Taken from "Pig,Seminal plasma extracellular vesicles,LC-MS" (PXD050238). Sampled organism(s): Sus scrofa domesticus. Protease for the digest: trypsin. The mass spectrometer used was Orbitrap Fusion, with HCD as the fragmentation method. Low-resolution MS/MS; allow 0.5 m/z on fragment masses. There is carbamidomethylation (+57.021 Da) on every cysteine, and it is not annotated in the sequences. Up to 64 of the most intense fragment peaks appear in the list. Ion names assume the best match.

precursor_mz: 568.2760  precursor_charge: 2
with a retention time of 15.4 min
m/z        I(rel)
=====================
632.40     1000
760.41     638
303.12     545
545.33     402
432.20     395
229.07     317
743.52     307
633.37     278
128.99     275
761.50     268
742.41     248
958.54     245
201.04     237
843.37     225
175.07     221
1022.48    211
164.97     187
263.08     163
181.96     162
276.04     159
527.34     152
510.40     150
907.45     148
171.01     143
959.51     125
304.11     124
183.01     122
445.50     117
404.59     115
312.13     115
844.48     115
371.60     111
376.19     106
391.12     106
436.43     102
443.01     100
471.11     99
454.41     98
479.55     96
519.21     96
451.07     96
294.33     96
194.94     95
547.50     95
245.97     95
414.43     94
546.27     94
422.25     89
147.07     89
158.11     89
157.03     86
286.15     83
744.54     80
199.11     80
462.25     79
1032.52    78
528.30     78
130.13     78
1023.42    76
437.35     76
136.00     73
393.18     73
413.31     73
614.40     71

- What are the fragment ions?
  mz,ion
175.07,y1 +R
303.12,y2 +Q
432.20,y3 +E
545.33,y4 +L
632.40,y5 +S
760.41,y6 +Q
907.45,y7 +M(ox)
454.41,y7^2
1022.48,y8 +D
229.07,b2 +LD
376.19,b3 +M(ox)
157.03,y1-H2O
158.11,y1-NH3
286.15,y2-NH3
527.34,y4-H2O
614.40,y5-H2O
742.41,y6-H2O
546.27,y4 iso1
633.37,y5 iso1
761.50,y6 iso1
1023.42,y8 iso1

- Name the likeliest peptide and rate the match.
  LDM(ox)QSLEQR (confident)